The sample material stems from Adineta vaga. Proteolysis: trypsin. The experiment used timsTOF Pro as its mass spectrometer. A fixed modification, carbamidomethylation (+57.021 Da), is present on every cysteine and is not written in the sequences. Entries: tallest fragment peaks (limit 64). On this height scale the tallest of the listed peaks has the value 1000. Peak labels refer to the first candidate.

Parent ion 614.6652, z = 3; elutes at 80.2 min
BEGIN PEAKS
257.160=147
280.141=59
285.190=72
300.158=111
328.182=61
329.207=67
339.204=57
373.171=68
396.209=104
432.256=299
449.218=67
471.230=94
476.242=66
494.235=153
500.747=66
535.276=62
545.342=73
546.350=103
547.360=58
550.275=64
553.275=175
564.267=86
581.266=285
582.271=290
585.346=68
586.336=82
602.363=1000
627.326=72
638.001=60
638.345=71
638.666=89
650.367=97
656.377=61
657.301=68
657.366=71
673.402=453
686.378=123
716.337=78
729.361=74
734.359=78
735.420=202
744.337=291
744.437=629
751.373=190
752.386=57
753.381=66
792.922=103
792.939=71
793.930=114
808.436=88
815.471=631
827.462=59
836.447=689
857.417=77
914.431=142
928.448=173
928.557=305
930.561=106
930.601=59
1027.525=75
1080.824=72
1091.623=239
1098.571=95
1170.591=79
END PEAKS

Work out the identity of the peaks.
mz,ion
432.256,y4
545.342,y5 +I
602.363,y6 +G
673.402,y7 +A
744.437,y8 +A
815.471,y9 +A
928.557,y10 +L
1091.623,y11 +Y
650.367,y13(2+) +AH
735.420,y15(2+) +VA
792.922,y16(2+) +D
836.447,y17(2+) +S
373.171,b4
751.373,b8
914.431,b9 +Y
1027.525,b10 +L
1098.571,b11 +A
257.160,y2-17
585.346,y6-17
656.377,y7-17
280.141,int. AAH

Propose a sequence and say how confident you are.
{"GISDVAAHYLAAAGISAVR": "99%"}